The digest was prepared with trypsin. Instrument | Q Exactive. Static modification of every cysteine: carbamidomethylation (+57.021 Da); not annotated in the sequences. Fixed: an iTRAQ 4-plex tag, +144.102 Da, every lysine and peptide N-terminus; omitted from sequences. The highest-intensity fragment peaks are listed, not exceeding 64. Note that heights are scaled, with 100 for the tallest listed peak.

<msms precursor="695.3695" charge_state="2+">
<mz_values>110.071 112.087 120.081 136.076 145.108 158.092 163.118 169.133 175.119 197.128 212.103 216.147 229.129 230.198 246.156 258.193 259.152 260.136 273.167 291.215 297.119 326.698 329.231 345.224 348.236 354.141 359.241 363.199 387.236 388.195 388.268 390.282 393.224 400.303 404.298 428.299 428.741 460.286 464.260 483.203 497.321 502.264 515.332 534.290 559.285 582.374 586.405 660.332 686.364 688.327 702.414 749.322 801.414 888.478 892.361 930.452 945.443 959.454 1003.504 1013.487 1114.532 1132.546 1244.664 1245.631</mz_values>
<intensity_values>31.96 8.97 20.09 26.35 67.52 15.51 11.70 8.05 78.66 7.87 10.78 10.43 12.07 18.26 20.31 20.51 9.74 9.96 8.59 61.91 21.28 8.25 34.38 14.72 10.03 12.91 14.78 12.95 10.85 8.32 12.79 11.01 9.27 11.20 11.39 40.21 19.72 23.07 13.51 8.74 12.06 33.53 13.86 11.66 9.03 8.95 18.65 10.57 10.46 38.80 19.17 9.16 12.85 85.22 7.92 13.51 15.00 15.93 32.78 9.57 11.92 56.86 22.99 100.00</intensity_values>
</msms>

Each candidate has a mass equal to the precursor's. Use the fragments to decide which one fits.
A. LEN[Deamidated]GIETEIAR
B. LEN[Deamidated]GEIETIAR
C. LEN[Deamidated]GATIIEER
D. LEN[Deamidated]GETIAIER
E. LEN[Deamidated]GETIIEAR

LEN[Deamidated]GEIETIAR, choice B.

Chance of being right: 99%
Matched peaks:
112.087 → immonium R-NH3
145.108 → whole tag
158.092 → y1-NH3
175.119 → y1
229.129 → y2-NH3
230.198 → a1
246.156 → y2
258.193 → b1
359.241 → y3
387.236 → b2
460.286 → y4
502.264 → b3
559.285 → b4
660.332 → a5
686.364 → precursor-H2O^2+
688.327 → b5
702.414 → y6
801.414 → b6
888.478 → y8
930.452 → b7
1003.504 → y9
1013.487 → b8-H2O
1114.532 → y10-H2O
1132.546 → y10